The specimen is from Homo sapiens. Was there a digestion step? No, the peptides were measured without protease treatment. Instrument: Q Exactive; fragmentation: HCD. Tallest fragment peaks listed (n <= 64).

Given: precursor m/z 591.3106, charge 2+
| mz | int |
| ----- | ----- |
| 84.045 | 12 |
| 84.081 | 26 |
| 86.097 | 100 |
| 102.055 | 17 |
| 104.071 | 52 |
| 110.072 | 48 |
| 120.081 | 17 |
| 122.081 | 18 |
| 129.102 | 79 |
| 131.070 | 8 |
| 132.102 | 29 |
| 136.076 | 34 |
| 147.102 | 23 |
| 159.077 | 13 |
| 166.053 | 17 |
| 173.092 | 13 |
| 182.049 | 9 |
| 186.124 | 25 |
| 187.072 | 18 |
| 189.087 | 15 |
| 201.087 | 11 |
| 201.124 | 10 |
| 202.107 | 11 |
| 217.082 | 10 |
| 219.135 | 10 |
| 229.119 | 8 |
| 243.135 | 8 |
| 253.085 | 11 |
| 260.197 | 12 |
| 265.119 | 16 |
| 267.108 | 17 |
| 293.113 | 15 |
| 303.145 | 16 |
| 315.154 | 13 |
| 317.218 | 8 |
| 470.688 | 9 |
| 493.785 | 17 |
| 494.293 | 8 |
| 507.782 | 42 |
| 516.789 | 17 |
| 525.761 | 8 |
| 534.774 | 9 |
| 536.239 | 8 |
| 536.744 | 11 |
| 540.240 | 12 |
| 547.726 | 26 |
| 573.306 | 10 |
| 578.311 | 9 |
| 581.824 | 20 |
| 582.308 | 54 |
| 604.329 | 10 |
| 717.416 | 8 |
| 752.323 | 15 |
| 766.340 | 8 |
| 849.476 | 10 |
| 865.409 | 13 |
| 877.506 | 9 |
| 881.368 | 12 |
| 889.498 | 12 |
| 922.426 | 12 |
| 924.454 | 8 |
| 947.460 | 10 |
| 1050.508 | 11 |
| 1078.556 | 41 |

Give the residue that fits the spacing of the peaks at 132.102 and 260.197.
Spacing 128.095 -> lysine (K), residue mass 128.095.

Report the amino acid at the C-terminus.
L/I, leucine or isoleucine.

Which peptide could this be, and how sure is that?
HELNEEIGKL
Match confidence: high

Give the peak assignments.
84.05: immonium E-H2O; 84.08: immonium K-NH3; 86.10: immonium L/I; 102.06: immonium E; 110.07: immonium H; 132.10: y1; 260.20: y2; 267.11: b2; 317.22: y3; 525.76: b9^2; 582.31: prec-H2O^2; 752.32: b6; 865.41: b7; 922.43: b8

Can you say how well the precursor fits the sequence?
Calculated m/z 591.3117 implies an error of -1.8 ppm.

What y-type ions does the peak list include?
y1, y2 and y3.

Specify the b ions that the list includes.
b2, b6, b7, b8 and b9.